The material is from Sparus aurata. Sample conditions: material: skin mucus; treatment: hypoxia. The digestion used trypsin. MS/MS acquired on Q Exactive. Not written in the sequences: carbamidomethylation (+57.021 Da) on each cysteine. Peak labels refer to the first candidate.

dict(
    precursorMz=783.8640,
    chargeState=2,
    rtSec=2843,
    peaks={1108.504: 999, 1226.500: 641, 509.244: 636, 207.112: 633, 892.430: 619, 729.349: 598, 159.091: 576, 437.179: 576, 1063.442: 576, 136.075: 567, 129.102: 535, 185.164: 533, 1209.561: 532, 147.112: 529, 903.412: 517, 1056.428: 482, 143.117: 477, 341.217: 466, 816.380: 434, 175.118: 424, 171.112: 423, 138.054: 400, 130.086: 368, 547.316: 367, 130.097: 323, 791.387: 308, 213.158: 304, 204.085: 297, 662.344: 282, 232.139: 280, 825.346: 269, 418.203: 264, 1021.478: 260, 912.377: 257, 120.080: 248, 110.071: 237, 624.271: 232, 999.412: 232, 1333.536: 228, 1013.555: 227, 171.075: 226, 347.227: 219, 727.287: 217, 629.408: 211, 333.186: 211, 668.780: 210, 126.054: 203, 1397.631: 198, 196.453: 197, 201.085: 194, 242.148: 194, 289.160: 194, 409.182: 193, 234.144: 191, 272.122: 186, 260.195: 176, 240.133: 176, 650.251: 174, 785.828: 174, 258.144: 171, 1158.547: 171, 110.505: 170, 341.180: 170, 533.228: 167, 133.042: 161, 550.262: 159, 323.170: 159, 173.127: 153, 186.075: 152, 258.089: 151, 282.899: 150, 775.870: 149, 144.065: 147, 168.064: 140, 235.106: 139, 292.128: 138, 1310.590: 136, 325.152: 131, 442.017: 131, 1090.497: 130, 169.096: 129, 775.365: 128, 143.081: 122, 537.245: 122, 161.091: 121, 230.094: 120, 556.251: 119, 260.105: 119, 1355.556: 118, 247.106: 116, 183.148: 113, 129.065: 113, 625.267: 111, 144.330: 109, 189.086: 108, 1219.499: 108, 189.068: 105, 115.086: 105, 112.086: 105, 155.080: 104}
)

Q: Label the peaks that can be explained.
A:
y1 +R	175.118
y2 +N	289.160
y3 +E	418.203
y4 +D	533.228
y6 +PV	729.349
y7 +S	816.380
y8 +S	903.412
y9 +C	1063.442
y10 +Y	1226.500
b2 +VL	213.158
b3 +Q	341.217
y11-H2O^2	668.780
a2	185.164
int. SSP	272.122
imm R-NH3	112.086
imm C(cam)	133.042
imm Y	136.075

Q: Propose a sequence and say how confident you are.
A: VLQYCSSPVDENR
Confidence: 0.99
Other contenders: nothing close

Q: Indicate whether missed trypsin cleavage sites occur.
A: There are none.

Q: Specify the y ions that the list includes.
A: y1, y2, y3, y4, y6, y7, y8, y9 and y10.

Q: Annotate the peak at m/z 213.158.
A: That's b2 at m/z 213.158, in other words the first 2 residues (VL), charge 1+.

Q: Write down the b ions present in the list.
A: b2 and b3.